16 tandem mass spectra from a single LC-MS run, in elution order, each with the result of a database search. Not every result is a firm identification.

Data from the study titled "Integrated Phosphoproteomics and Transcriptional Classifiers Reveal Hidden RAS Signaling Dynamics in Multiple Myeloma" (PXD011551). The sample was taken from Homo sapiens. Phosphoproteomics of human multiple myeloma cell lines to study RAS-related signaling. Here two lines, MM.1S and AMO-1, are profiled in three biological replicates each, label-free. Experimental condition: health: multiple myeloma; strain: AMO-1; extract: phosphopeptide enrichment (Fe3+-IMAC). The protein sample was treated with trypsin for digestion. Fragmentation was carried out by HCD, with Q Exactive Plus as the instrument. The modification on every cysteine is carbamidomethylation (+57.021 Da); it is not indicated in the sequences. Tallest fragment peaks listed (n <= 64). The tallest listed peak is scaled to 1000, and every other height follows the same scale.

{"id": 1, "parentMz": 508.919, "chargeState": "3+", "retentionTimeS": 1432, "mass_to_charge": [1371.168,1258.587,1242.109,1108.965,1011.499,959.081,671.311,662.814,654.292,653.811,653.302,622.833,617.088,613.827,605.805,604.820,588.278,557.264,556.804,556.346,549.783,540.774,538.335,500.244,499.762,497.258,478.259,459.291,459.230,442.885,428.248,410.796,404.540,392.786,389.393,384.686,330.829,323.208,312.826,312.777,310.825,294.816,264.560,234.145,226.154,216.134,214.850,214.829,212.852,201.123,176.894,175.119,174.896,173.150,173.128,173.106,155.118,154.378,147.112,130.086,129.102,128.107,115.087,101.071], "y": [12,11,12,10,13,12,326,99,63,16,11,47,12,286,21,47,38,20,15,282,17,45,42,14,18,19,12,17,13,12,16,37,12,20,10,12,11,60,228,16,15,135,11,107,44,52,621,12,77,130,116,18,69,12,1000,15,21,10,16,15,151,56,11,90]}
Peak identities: y1 at 147.112, y2 at 234.145, y4 at 459.291, y5 at 556.346, y10 2+ at 605.805, y11 2+ at 662.814, b2 at 201.123, y1-H2O at 129.102, y1-NH3 at 130.086, y2-H2O at 216.134, y5-H2O at 538.335, y10-H3PO4 2+ at 556.804, y11-H3PO4 2+ at 613.827, y11-H2O 2+ at 653.811, y11-NH3 2+ at 654.292, a2 at 173.128, internal-PK at 226.154, internal-PPK at 323.208, internal-NSTR at 459.230
Putative peptide: TVNSTRET(ph)PPKSK
P(correct): 0.75
Alternative assignments: TVNS(ph)TRETPPKSK (prob. 0.20); TVNST(ph)RETPPKSK (prob. 0.05)
Positional isomers that this scan does not fully resolve.

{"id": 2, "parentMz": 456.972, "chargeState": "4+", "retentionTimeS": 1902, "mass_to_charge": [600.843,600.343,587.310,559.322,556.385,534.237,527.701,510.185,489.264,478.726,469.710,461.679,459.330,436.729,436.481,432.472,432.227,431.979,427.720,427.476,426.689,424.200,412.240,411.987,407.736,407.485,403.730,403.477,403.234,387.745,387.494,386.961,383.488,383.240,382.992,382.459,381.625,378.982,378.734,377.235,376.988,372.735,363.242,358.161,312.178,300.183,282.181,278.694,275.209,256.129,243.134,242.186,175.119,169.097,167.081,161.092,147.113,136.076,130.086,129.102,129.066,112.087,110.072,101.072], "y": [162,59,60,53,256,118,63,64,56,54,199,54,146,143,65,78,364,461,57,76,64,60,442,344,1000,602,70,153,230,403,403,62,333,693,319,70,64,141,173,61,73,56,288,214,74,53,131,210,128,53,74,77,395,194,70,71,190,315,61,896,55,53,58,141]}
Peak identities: y1 at 147.113, y2 at 275.209, y4 at 459.330, y5 at 556.385, y5 2+ at 278.694, b9 2+ at 527.701, y1-H2O at 129.102, y1-NH3 at 130.086, y7-H2O 2+ at 377.235, a1 at 101.072, prec-H3PO4 4+ at 432.472, Imm-H at 110.072, Imm-Y at 136.076
Putative peptide: QKSDHGAY(ph)SQSPAIKK
P(correct): 0.45
Alternative assignments: QKSDHGAYSQS(ph)PAIKK (prob. 0.35); QKS(ph)DHGAYSQSPAIKK (prob. 0.05)
Positional isomers that this scan does not fully resolve.

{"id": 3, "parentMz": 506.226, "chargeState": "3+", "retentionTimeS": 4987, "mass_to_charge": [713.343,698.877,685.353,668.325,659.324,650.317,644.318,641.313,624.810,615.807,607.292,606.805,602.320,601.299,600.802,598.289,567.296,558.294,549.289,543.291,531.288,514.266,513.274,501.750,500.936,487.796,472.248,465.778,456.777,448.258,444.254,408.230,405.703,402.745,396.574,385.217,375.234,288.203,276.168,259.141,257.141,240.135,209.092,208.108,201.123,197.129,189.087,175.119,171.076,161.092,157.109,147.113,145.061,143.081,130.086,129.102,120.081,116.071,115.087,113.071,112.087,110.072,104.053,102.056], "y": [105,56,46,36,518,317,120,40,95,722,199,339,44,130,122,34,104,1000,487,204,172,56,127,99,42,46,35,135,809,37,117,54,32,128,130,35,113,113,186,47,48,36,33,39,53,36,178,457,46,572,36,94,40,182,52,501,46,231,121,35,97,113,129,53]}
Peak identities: y1 at 175.119, y2 at 276.168, y3 at 375.234, y10 2+ at 607.292, b2 at 189.087, y1-H2O at 157.109, y2-NH3 at 259.141, y4-H3PO4 at 444.254, y5-H3PO4 at 531.288, y6-H3PO4 at 602.320, y9-H3PO4 2+ at 501.750, y10-H3PO4 2+ at 558.294, y11-H3PO4 2+ at 615.807, y12-H3PO4 2+ at 659.324, b2-H2O at 171.076, a2 at 161.092, internal-VT at 201.123, internal-DLR at 385.217, internal-SDLR at 472.248, internal-LRDE at 514.266, Imm-E at 102.056, Imm-R-NH3 at 112.087
Putative peptide: TSDLRDEASS(ph)VTR
P(correct): 0.50
Alternative assignments: TSDLRDEAS(ph)SVTR (prob. 0.45)
Positional isomers that this scan does not fully resolve.

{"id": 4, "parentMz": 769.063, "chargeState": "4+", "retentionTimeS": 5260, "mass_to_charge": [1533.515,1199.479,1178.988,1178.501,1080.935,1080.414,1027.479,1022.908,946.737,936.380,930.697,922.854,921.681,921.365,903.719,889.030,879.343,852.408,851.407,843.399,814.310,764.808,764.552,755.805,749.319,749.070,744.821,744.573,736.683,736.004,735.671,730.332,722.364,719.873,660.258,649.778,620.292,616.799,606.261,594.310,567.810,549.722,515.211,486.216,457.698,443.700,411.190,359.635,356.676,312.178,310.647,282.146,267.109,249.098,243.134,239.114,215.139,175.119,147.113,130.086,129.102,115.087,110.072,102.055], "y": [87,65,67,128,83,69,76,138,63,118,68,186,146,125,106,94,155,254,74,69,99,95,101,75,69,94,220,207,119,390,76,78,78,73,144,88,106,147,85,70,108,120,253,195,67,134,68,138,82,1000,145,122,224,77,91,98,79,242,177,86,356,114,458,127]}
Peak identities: y1 at 175.119, y2 at 312.178, y5 2+ at 356.676, y8 2+ at 486.216, y13 2+ at 755.805, y15 2+ at 879.343, y16 2+ at 922.854, y18 2+ at 1022.908, y21 2+ at 1178.501, y25 3+ at 936.380, b2 at 267.109, b6 2+ at 359.635, b8 2+ at 457.698, b9 2+ at 515.211, b20 2+ at 1080.414, b25 3+ at 921.365, y11-NH3 2+ at 660.258, b2-H2O at 249.098, b6-H3PO4 at 620.292, b6-H3PO4 2+ at 310.647, b10-H2O 2+ at 549.722, b11-H2O 2+ at 606.261, b12-H2O 2+ at 649.778, a2 at 239.114, prec-H3PO4 4+ at 744.573, prec-H2O 4+ at 764.552, prec-NH3 4+ at 764.808, Imm-E at 102.055, Imm-H at 110.072, prec-H3PO4 4+ 13C at 744.821
Putative peptide: HEAGRS(ph)PVDSLSSCSSSYDGSDREDHR
P(correct): 0.90

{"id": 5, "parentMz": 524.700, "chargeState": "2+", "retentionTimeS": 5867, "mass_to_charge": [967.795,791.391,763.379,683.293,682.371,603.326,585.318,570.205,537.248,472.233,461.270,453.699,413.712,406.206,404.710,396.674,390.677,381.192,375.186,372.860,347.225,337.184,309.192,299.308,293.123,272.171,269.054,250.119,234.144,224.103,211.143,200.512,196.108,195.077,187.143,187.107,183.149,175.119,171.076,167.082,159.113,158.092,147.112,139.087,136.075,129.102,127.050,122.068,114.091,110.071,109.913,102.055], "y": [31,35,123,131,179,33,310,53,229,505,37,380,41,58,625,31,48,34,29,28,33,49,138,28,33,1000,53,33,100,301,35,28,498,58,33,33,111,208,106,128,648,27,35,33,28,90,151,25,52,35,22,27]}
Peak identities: y1 at 175.119, y2 at 272.171, y4 at 570.205, y5 at 683.293, y6 2+ at 390.677, b2 at 269.054, y1-NH3 at 158.092, y4-H3PO4 at 472.233, y5-H3PO4 at 585.318, y6-H3PO4 at 682.371, b2-H3PO4 at 171.076
Putative peptide: TS(ph)PIMS(ph)PR
P(correct): 0.90
Alternative assignments: T(ph)SPIMS(ph)PR (prob. 0.10)
Positional isomers that this scan does not fully resolve.

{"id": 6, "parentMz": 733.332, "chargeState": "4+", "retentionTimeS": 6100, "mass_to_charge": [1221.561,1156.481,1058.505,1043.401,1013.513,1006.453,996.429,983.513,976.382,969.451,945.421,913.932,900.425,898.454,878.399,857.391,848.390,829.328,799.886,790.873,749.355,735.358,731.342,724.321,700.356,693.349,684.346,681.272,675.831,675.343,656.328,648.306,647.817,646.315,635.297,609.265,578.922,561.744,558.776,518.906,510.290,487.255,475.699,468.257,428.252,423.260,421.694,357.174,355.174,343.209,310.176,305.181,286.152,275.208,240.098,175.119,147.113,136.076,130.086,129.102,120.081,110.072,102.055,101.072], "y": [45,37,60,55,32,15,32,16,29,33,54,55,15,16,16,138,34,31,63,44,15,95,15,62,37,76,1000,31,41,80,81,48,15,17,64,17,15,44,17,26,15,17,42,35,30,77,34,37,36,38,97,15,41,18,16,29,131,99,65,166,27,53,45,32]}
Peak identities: y1 at 147.113, y3 at 305.181, y12 2+ at 656.328, y14 2+ at 735.358, y15 2+ at 799.886, y16 2+ at 857.391, y17 2+ at 913.932, b8 at 976.382, b10 2+ at 609.265, y1-H2O at 129.102, y1-NH3 at 130.086, y12-NH3 2+ at 647.817, y15-H2O 2+ at 790.873, y16-H2O 2+ at 848.390, y18-NH3 2+ at 969.451, b6-H3PO4 at 648.306, b7-H3PO4 at 749.355, b7-H2O at 829.328, b8-H3PO4 at 878.399, b9-H3PO4 at 1006.453, internal-QLD at 357.174, Imm-Q at 101.072, Imm-E at 102.055, Imm-H at 110.072, Imm-F at 120.081
Putative peptide: SRTS(ph)SFTEQLDEGTPNRENASTHASK
P(correct): 0.25
Alternative assignments: SRTSS(ph)FTEQLDEGTPNRENASTHASK (prob. 0.25); S(ph)RTSSFTEQLDEGTPNRENASTHASK (prob. 0.25); SRT(ph)SSFTEQLDEGTPNRENASTHASK (prob. 0.15)
Positional isomers that this scan does not fully resolve.

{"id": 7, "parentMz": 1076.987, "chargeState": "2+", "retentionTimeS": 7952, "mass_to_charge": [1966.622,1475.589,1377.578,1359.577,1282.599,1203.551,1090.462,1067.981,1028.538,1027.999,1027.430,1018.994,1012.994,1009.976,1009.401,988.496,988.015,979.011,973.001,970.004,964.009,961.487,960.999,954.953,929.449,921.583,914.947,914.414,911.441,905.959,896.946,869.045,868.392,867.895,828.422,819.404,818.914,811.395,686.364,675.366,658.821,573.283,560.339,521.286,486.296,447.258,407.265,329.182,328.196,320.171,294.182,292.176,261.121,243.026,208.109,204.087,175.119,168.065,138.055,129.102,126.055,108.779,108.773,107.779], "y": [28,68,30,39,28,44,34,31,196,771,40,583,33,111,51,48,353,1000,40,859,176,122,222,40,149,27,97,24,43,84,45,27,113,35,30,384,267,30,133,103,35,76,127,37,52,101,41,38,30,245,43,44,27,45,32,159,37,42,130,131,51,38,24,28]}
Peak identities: y4 at 447.258, y5 at 560.339, y6 at 675.366, y11 at 1282.599, b2 at 320.171, y1-H2O at 129.102, y3-H2O at 328.196, y3-NH3 at 329.182, b5-H3PO4 at 573.283, b6-H3PO4 at 686.364, b9-H3PO4 at 1027.430, b17-H3PO4 2+ at 954.953, a2 at 292.176, prec-H3PO4 2+ at 1027.999, prec-H2O 2+ at 1067.981
Putative peptide: RYPSS(ph)ISSS(ph)PQKDLTQAK
P(correct): 0.30
Alternative assignments: RYPSS(ph)ISS(ph)SPQKDLTQAK (prob. 0.25); RYPS(ph)SISSS(ph)PQKDLTQAK (prob. 0.20); RYPS(ph)SISS(ph)SPQKDLTQAK (prob. 0.10)
Positional isomers that this scan does not fully resolve.

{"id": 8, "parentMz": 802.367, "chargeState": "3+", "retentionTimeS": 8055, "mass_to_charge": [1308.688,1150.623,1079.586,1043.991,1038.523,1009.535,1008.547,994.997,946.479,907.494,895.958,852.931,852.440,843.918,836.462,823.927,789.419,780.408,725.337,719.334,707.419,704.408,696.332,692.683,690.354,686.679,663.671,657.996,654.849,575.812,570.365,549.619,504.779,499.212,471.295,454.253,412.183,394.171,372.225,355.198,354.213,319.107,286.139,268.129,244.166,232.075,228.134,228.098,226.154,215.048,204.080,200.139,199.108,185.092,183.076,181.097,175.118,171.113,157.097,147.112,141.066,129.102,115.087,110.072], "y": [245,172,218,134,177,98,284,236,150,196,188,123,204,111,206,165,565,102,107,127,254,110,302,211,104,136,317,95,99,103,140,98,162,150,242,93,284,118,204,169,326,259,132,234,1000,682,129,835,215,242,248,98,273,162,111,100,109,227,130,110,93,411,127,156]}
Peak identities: y1 at 147.112, y2 at 244.166, y3 at 372.225, y4 at 471.295, y5 at 570.365, y6 at 707.419, y6 2+ at 354.213, y7 at 836.462, y8 at 907.494, y8 2+ at 454.253, y9 at 1008.547, y9 2+ at 504.779, y10 at 1079.586, y11 at 1150.623, y11 2+ at 575.812, y13 at 1308.688, y13 2+ at 654.849, y16 2+ at 789.419, y21 2+ at 1043.991, y21 3+ at 696.332, y22 3+ at 725.337, b2 at 232.075, b3 at 319.107, y1-H2O at 129.102, y2-H2O at 226.154, y3-NH3 at 355.198, y16-H2O 2+ at 780.408, y17-H3PO4 2+ at 823.927, y18-H3PO4 2+ at 852.440, y19-H3PO4 2+ at 895.958, y20-H3PO4 2+ at 946.479, y21-H3PO4 2+ at 994.997, y22-H3PO4 2+ at 1038.523, a2 at 204.080, internal-SP-CO at 157.097, internal-PT-CO at 171.113, internal-PT-H2O at 181.097, internal-SP at 185.092, internal-PT at 199.108, internal-VQ-CO at 200.139, internal-VQ at 228.134, internal-SPT-H2O at 268.129, internal-SPT at 286.139, Imm-H at 110.072
Putative peptide: ACSPTSGS(ph)PTAGTAATAEHVVQPK
P(correct): 0.95

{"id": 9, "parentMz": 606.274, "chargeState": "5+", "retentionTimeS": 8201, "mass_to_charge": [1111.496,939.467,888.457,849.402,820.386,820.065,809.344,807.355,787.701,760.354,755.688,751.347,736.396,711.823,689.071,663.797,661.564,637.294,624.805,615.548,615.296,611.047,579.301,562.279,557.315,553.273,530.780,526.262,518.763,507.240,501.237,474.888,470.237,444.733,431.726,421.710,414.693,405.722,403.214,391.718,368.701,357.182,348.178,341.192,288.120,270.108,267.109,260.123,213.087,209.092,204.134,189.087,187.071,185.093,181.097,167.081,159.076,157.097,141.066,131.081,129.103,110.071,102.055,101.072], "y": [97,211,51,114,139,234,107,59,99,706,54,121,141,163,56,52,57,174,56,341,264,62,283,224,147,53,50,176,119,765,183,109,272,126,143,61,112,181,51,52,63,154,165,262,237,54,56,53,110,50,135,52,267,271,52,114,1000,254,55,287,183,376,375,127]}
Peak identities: y2 at 204.134, y3 at 341.192, y6 2+ at 357.182, y7 2+ at 414.693, y14 2+ at 809.344, b2 at 159.076, b3 at 288.120, y1-H2O at 129.103, y6-H2O 2+ at 348.178, y10-H3PO4 at 1111.496, y13-H3PO4 2+ at 711.823, y14-H3PO4 2+ at 760.354, b2-H2O at 141.066, b3-H2O at 270.108, b10-H2O 2+ at 507.240, a2 at 131.081, a3 at 260.123, internal-PS-CO at 157.097, internal-PS-H2O at 167.081, internal-PS at 185.093, internal-GE at 187.071, internal-PD at 213.087, internal-HE at 267.109, Imm-E at 102.055, Imm-H at 110.071
Putative peptide: TGEPSPPHDILHEPPDVVS(ph)DDEKDHGK
P(correct): 0.90

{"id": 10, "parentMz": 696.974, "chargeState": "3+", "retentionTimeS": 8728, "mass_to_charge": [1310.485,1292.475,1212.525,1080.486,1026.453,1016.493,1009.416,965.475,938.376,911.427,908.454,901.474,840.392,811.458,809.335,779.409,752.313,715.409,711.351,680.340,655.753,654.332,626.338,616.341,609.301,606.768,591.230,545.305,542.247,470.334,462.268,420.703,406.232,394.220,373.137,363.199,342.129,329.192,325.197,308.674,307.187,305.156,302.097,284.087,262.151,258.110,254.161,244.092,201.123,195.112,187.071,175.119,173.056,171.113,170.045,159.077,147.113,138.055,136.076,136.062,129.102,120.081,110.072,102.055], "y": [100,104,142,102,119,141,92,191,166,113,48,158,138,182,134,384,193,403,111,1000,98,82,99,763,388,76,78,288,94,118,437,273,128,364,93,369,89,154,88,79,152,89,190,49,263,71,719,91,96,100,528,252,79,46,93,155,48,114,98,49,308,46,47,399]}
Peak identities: y1 at 175.119, y2 at 262.151, y3 at 363.199, y4 at 462.268, y5 at 609.301, y5 2+ at 305.156, y6 at 680.340, y7 at 779.409, y8 at 908.454, y9 at 965.475, y10 at 1080.486, b2 at 254.161, b3 at 325.197, b6 at 752.313, b7 at 809.335, b8 at 938.376, b9 at 1009.416, b11 2+ at 591.230, b12 2+ at 655.753, y5-CH4SO at 545.305, y6-CH4SO at 616.341, y7-CH4SO at 715.409, y9-CH4SO at 901.474, b3-H2O at 307.187, b4-H3PO4 at 394.220, b6-H3PO4 at 654.332, b7-H3PO4 at 711.351, b8-H3PO4 at 840.392, b8-H3PO4 2+ at 420.703, b9-H3PO4 at 911.427, b10-H3PO4 at 1026.453, b11-H3PO4 2+ at 542.247, b12-H3PO4 at 1212.525, b12-H3PO4 2+ at 606.768, internal-GE-CO at 159.077, internal-VA at 171.113, internal-DG at 173.056, internal-GE at 187.071, internal-VT at 201.123, internal-ADG at 244.092, internal-GEA at 258.110, internal-DGE-H2O at 284.087, internal-DGE at 302.097, internal-GEAD at 373.137, Imm-E at 102.055, Imm-Y at 136.076
Putative peptide: RPAS(ph)PYGEADGEVAM(ox)VTSR
P(correct): 0.99

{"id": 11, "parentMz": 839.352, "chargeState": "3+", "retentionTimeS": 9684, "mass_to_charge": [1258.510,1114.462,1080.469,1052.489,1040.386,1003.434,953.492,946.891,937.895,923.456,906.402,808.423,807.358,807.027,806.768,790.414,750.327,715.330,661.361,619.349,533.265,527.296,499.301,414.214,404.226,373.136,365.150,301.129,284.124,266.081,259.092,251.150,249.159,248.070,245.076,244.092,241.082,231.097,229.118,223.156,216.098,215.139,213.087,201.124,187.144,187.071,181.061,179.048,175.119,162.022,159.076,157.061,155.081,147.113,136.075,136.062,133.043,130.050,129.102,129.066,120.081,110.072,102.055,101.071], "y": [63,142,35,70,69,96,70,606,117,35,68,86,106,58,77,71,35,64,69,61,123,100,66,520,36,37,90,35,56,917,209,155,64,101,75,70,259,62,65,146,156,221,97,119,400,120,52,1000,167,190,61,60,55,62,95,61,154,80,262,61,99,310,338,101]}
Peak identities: y1 at 179.048, y2 at 266.081, y3 at 365.150, y10 at 1114.462, b2 at 215.139, b12 at 1258.510, y2-H2O at 248.070, b7-H3PO4 at 715.330, b10-H2O at 1040.386, b19-NH3 2+ at 937.895, a2 at 187.144, Imm-Q at 101.071, Imm-E at 102.055, Imm-H at 110.072, Imm-C(cam) at 133.043
Putative peptide: TLSQS(ph)SESGTLSSGPPGHTMEVSC
P(correct): 0.30
Alternative assignments: TLS(ph)QSSESGTLSSGPPGHTMEVSC (prob. 0.25); TLSQSS(ph)ESGTLSSGPPGHTMEVSC (prob. 0.15); TLSQSSESGT(ph)LSSGPPGHTMEVSC (prob. 0.05)
Positional isomers that this scan does not fully resolve.

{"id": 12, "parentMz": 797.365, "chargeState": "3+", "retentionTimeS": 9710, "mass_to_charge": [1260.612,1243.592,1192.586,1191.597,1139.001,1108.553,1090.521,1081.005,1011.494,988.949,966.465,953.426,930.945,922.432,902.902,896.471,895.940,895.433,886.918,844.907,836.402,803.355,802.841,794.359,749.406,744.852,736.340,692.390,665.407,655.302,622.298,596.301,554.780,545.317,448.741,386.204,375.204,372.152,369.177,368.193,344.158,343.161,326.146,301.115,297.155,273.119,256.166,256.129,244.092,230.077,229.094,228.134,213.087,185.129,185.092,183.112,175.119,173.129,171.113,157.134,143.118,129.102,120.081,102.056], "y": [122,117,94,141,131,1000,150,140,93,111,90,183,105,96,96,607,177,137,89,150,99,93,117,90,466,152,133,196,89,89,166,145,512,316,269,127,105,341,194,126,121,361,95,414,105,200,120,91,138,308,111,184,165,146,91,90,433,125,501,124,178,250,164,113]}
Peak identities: y1 at 175.119, y5 at 545.317, y6 at 692.390, y7 at 749.406, y7 2+ at 375.204, y8 at 896.471, y8 2+ at 448.741, y9 at 1011.494, y10 at 1108.553, y10 2+ at 554.780, y14 2+ at 802.841, y16 2+ at 902.902, y17 2+ at 953.426, y18 2+ at 988.949, y22 2+ at 1139.001, b2 at 171.113, b3 at 228.134, b4 at 343.161, y11-H3PO4 at 1191.597, y11-H3PO4 2+ at 596.301, a2 at 143.118, internal-PD-CO at 185.092, internal-PD at 213.087, internal-NN at 229.094, internal-GGD at 230.077, internal-GDA at 244.092, internal-GGDA at 301.115, Imm-F at 120.081
Putative peptide: IGGDAATTVNNST(ph)PDFGFGGQKR
P(correct): 0.95

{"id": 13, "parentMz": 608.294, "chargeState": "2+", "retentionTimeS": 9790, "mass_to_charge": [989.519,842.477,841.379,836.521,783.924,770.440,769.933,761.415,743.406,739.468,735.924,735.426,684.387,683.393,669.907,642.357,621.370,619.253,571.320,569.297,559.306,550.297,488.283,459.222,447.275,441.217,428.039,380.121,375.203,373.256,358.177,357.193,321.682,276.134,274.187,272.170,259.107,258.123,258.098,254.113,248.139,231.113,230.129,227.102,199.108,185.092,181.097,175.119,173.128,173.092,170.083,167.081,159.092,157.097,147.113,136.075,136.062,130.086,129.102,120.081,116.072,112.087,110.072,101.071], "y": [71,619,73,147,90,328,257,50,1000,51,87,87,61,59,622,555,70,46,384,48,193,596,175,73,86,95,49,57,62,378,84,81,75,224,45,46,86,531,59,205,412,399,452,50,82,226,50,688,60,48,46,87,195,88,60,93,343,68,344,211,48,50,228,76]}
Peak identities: y1 at 175.119, y2 at 274.187, y3 at 373.256, y4 at 488.283, y7 at 841.379, b2 at 276.134, b3 at 375.203, y5-H3PO4 at 571.320, y6-H3PO4 at 642.357, y6-H3PO4 2+ at 321.682, y7-H3PO4 at 743.406, y8-H3PO4 at 842.477, b2-H2O at 258.123, b2-NH3 at 259.107, b3-H2O at 357.193, b3-NH3 at 358.177, b4-NH3 at 459.222, a1 at 101.071, a2 at 248.139, prec-H3PO4 2+ at 559.306, internal-TA at 173.092, Imm-R-NH3 at 112.087, Imm-F at 120.081
Putative peptide: QFVTAT(ph)DVVR
P(correct): 0.99

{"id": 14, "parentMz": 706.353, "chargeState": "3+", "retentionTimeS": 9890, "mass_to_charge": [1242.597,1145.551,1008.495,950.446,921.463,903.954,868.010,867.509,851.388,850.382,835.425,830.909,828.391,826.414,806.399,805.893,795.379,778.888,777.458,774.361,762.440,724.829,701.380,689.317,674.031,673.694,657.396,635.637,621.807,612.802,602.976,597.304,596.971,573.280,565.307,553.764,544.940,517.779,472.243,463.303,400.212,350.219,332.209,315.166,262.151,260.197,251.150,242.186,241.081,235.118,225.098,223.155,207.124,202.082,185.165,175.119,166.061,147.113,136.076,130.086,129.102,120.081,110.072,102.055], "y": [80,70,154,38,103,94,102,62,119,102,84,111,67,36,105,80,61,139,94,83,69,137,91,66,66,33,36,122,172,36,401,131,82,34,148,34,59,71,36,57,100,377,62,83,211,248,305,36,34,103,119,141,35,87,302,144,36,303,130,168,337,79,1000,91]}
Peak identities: y1 at 147.113, y2 at 260.197, y5 at 597.304, y17 3+ at 635.637, b3 at 350.219, b4 at 463.303, b7 at 777.458, y1-H2O at 129.102, y1-NH3 at 130.086, y2-H2O at 242.186, y7-H3PO4 at 701.380, y9-H3PO4 at 921.463, y10-H3PO4 at 1008.495, y11-H3PO4 at 1145.551, y11-H3PO4 2+ at 573.280, y12-H3PO4 2+ at 621.807, y15-H3PO4 2+ at 778.888, y16-H3PO4 2+ at 835.425, y17-H3PO4 2+ at 903.954, b3-H2O at 332.209, b16-H3PO4 2+ at 830.909, a2 at 185.165, prec-H3PO4 3+ at 673.694, internal-SN at 202.082, internal-PH-CO at 207.124, internal-IH-CO at 223.155, internal-HS at 225.098, internal-PH at 235.118, internal-IH at 251.150, internal-LSN at 315.166, Imm-H at 110.072, Imm-Y at 136.076, prec-H3PO4 3+ 13C at 674.031
Putative peptide: VIHLSNLPHSGYSDS(ph)AVLK
P(correct): 0.75
Alternative assignments: VIHLSNLPHSGYS(ph)DSAVLK (prob. 0.20)
Positional isomers that this scan does not fully resolve.

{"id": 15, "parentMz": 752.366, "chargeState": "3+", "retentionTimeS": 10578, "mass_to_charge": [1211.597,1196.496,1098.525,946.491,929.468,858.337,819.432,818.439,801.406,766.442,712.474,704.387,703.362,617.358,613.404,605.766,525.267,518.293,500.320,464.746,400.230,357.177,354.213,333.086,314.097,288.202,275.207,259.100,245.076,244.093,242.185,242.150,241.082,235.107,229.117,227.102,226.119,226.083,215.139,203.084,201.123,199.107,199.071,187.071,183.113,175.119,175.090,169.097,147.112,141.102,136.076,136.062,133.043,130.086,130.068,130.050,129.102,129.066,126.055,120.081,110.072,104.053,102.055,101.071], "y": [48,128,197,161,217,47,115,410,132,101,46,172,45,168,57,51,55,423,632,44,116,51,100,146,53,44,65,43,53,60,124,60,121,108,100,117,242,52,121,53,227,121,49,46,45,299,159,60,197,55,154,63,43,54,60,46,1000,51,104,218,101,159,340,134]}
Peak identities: y1 at 147.112, y5 at 518.293, y6 at 617.358, y7 at 704.387, y8 at 818.439, y9 at 946.491, b2 at 242.185, b11 at 1196.496, y1-H2O at 129.102, y1-NH3 at 130.086, y8-NH3 at 801.406, y9-NH3 at 929.468, y9-H2O 2+ at 464.746, b8-H3PO4 at 766.442, b11-H3PO4 at 1098.525, b12-H3PO4 at 1211.597, internal-GCD at 333.086, internal-DIQ at 357.177, Imm-Q at 101.071, Imm-C(cam) at 133.043
Putative peptide: KLPTSAS(ph)VGCDIQNSVGSNIK
P(correct): 0.40
Alternative assignments: KLPTS(ph)ASVGCDIQNSVGSNIK (prob. 0.30); KLPT(ph)SASVGCDIQNSVGSNIK (prob. 0.15)
Positional isomers that this scan does not fully resolve.

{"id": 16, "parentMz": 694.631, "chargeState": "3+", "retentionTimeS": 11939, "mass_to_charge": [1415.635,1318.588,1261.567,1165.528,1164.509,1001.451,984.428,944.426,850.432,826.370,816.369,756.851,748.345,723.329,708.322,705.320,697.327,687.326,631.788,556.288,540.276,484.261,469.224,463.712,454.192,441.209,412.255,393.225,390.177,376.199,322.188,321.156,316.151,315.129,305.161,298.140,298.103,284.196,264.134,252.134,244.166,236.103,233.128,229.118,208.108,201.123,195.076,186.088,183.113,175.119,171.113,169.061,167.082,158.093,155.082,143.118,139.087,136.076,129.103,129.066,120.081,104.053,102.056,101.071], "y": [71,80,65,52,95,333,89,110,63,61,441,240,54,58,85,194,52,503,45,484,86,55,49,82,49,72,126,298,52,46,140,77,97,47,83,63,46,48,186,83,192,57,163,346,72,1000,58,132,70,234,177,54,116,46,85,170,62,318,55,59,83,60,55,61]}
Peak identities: y1 at 175.119, y2 at 322.188, y3 at 393.225, y4 at 556.288, y5 at 687.326, y6 at 816.369, y7 at 944.426, y8 at 1001.451, y9 at 1164.509, y10 at 1261.567, y11 at 1318.588, y12 at 1415.635, y12 2+ at 708.322, y13 2+ at 756.851, b2 at 229.118, b3 at 316.151, y1-NH3 at 158.093, y2-NH3 at 305.161, y3-NH3 at 376.199, y7-H2O 2+ at 463.712, y8-NH3 at 984.428, b3-H2O at 298.140, b8-H3PO4 at 723.329, a2 at 201.123, internal-PG at 155.082, internal-GQ at 186.088, internal-PPG at 252.134, internal-GQE at 315.129, Imm-Q at 101.071, Imm-E at 102.056, Imm-M at 104.053, Imm-F at 120.081, Imm-Y at 136.076
Putative peptide: DLSSS(ph)PPGPYGQEMYAFR
P(correct): 0.75
Alternative assignments: DLSS(ph)SPPGPYGQEMYAFR (prob. 0.20); DLS(ph)SSPPGPYGQEMYAFR (prob. 0.05)
Positional isomers that this scan does not fully resolve.